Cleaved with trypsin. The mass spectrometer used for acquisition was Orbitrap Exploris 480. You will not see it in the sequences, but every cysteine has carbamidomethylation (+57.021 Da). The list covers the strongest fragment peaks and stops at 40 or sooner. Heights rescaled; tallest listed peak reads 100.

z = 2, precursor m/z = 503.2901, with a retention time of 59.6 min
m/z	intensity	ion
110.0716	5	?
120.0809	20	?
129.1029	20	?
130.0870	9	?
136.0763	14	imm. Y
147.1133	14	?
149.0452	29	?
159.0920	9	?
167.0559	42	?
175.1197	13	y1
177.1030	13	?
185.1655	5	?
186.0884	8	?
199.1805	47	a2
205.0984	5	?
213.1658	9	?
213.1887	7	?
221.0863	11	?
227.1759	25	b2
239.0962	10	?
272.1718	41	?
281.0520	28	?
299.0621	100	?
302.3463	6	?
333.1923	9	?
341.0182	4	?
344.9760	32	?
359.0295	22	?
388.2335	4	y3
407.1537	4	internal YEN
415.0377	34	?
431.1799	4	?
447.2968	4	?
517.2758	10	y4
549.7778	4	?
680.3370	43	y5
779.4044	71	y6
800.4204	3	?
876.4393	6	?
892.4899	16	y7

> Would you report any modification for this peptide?
No, nothing to report.

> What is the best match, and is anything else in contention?
ILVYENVR
P(correct): 0.99

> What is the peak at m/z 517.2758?
Ion: y4. m/z: 517.2758. Corresponds to the last 4 residues (ENVR), charge 1+.